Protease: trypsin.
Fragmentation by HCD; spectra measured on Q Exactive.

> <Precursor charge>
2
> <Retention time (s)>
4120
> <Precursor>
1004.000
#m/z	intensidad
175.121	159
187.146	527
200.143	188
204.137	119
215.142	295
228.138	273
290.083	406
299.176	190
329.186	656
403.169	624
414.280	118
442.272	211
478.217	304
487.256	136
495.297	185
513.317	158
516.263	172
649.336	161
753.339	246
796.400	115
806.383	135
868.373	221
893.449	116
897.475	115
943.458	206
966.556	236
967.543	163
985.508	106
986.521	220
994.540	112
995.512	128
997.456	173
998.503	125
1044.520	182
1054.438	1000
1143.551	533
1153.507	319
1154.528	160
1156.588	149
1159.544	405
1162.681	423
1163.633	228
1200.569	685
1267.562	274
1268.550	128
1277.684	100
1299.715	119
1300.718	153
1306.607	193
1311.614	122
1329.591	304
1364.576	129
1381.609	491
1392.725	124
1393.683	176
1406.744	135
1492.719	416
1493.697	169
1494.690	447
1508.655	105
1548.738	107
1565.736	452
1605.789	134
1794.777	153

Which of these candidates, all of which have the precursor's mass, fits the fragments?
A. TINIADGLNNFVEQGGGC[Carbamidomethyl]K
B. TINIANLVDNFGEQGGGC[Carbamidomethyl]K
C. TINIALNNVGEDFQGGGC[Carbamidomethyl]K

C, which is TINIALNNVGEDFQGGGC[Carbamidomethyl]K. b and y ion matches: 5 for A, 6 for B and 10 for C.

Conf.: 99%
Ions assigned: 478.217 (y5), 753.339 (y7), 868.373 (y8), 1054.438 (y10), 1153.507 (y11), 1267.562 (y12), 1381.609 (y13), 1494.690 (y14), 215.142 (b2), 329.186 (b3), 442.272 (b4), 1364.576 (y13-17), 495.297 (b5-18), 187.146 (a2), 299.176 (internal-NIA)